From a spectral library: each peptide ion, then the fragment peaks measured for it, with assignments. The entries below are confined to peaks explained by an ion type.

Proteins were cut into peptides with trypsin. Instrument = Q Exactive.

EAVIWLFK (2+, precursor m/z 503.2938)
102.056 <181> [a(1)]; 120.081 <301> [imm F]; 129.103 <398> [y(1)-H2O]; 130.086 <285> [y(1)-NH3]; 143.118 <43> [int(AV-CO)]; 147.113 <481> [y(1)]; 159.092 <456> [imm W]; 171.112 <18> [int(AV)];
173.092 <408> [a(2)]; 183.077 <164> [b(2)-H2O]; 201.087 <294> [b(2)]; 272.177 <456> [int(IW-CO)]; 276.172 <107> [y(2)-H2O]; 282.145 <96> [b(3)-H2O]; 294.182 <999> [y(2)]; 300.172 <764> [int(IW)];
395.226 <21> [b(4)-H2O]; 399.240 <51> [int(VIW)]; 407.265 <364> [y(3)]; 413.254 <132> [int(IWL)]; 447.241 <24> [int(WLF)]; 581.312 <27> [b(5)-H2O]; 593.344 <470> [y(4)]; 706.432 <212> [y(5)]
Confidence: confident

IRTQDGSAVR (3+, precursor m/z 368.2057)
112.087 <107> [imm R-NH3]; 158.093 <115> [y(1)-NH3]; 175.120 <999> [y(1)]; 236.140 <104> [y(5)-H2O++]; 253.165 <679> [b(2)-NH3]; 270.193 <153> [b(2)]; 274.187 <630> [y(2)]; 345.224 <762> [y(3)];
432.258 <422> [y(4)]; 489.277 <541> [y(5)]
Confidence: confident

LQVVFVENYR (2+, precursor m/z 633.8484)
101.071 <39> [imm Q]; 112.087 <21> [imm R-NH3]; 120.081 <179> [imm F]; 136.076 <125> [imm Y]; 171.150 <68> [int(VV-CO)]; 175.119 <160> [y(1)]; 199.145 <64> [int(VV)]; 201.124 <25> [int(VE-CO)];
214.155 <45> [a(2)]; 219.150 <110> [int(VF-CO)]; 225.124 <264> [b(2)-NH3]; 226.082 <17> [int(EN-H2O)]; 228.135 <51> [int(QV)]; 229.118 <31> [int(VE)]; 242.151 <999> [b(2)]; 244.093 <22> [int(EN)];
247.145 <127> [int(VF)]; 250.119 <27> [int(NY-CO)]; 278.115 <23> [int(NY)]; 321.156 <62> [y(2)-NH3]; 324.193 <21> [b(3)-NH3]; 338.184 <41> [y(2)]; 341.219 <163> [b(3)]; 343.162 <30> [int(VEN)];
346.214 <85> [int(VVF)]; 376.188 <29> [int(FVE)]; 435.199 <63> [y(3)-NH3]; 452.227 <161> [y(3)]; 564.243 <35> [y(4)-NH3]; 581.269 <118> [y(4)]; 680.338 <182> [y(5)]; 827.409 <670> [y(6)];
926.477 <575> [y(7)]; 1025.545 <746> [y(8)]; 1136.580 <47> [y(9)-NH3]
Confidence: confident

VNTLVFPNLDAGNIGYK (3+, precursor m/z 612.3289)
120.081 <999> [imm F]; 129.103 <485> [y(1)-H2O]; 130.086 <115> [y(1)-NH3]; 136.076 <288> [imm Y]; 147.113 <373> [y(1)]; 185.165 <91> [int(LV-CO)]; 187.073 <76> [int(DA)]; 187.144 <326> [int(TL-CO)];
198.087 <75> [int(NT-H2O)]; 212.103 <984> [int(PN)]; 213.159 <58> [int(LV)]; 214.118 <403> [b(2)]; 215.139 <495> [int(TL)]; 216.098 <279> [int(NT)]; 229.119 <56> [int(LD)]; 243.109 <124> [int(AGN)];
296.197 <60> [int(TLV-H2O)]; 297.157 <401> [b(3)-H2O]; 310.176 <159> [y(2)]; 314.209 <81> [int(TLV)]; 315.166 <354> [b(3)]; 325.186 <96> [int(PNL)]; 329.181 <130> [int(NTL)]; 356.190 <66> [int(AGNI)];
358.137 <67> [int(DAGN)]; 367.198 <833> [y(3)]; 410.238 <241> [b(4)-H2O]; 428.248 <99> [b(4)]; 440.214 <158> [int(PNLD)]; 480.283 <138> [y(4)]; 509.309 <58> [b(5)-H2O]; 651.343 <420> [y(6)];
657.369 <106> [b(6)-NH3]; 722.389 <462> [y(7)]; 837.409 <475> [y(8)]
Confidence: confident